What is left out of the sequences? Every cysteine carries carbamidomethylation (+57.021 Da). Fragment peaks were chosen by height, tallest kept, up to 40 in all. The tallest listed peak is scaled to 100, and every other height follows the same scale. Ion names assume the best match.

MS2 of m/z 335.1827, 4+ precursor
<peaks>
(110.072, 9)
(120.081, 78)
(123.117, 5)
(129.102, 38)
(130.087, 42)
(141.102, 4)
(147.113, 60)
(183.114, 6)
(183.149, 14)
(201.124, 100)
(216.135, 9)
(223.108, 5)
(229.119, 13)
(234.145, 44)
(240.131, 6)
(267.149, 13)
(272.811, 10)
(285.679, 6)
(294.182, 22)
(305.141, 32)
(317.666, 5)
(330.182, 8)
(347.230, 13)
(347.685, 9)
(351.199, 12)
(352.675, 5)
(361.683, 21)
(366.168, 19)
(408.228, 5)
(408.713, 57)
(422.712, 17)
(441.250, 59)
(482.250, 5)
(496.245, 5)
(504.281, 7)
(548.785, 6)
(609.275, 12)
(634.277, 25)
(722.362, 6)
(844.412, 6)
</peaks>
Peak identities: 147.11 -> y1; 234.15 -> y2; 347.23 -> y3; 408.23 -> y10^3; 634.28 -> b5; 366.17 -> b6^2; 844.41 -> b7; 422.71 -> b7^2; 496.25 -> b8^2; 129.10 -> y1-H2O; 130.09 -> y1-NH3; 216.14 -> y2-H2O; 183.11 -> internal LS-H2O; 201.12 -> internal LS; 110.07 -> H immonium; 120.08 -> F immonium
Call: N(deam)MHLHPLFLSK (prob. 95%)
Molecular formula: C62H96N16O15S
Mass error: +4.1 ppm
Matched intensity: 58%
Backbone bonds with an ion: 7 of 10
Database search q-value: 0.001
Taxon: Saccharomyces cerevisiae
Order not fixed by the main ion series: M2-H5

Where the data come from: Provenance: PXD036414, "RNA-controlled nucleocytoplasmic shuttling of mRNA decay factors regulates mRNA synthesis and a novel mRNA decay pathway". Source species: Saccharomyces cerevisiae. Recorded for this sample: treatment: anti-FLAG pull-down (bait Xrn1-FLAG); extract: SDS-PAGE in-gel tryptic digest. The protein sample was treated with trypsin for digestion. Recorded with HCD fragmentation (instrument: Q Exactive).